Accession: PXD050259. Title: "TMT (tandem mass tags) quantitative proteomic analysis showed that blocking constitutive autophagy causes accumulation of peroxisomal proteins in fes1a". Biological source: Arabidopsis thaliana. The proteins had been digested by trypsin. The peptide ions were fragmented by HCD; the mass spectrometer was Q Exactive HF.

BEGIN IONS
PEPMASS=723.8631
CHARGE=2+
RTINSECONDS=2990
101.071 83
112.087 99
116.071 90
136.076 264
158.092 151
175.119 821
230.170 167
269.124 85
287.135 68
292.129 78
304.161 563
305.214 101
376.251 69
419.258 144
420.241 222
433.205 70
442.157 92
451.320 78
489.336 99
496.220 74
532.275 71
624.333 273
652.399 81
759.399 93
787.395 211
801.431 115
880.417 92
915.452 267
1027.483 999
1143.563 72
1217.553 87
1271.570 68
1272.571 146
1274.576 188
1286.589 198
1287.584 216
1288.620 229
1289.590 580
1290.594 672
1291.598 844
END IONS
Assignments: 175.119: y1 +R, 304.161: y2 +E, 433.205: y3 +E, 532.275: y4 +V, 880.417: y7 +GYQ, 1027.483: y8 +F, 420.241: b1 +(+304.21)-D, 624.333: b3 +FG, 787.395: b4 +Y, 915.452: b5 +Q, 1143.563: b7 +VE, 158.092: y1-NH3, 287.135: y2-NH3, 759.399: a4, 292.129: internal YQ, 496.220: internal FGYQ, 101.071: imm Q, 112.087: imm R-NH3, 136.076: imm Y, 305.214: cleaved tag
Top hit: (+304.21)-DFGYQVEER
Reliability: 0.99
PTMs: a TMTpro tag on the N-terminus
Calculated monoisotopic mass: 1445.7111 Da
Mass error: +0.3 ppm
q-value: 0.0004
Order not fixed by the main ion series: none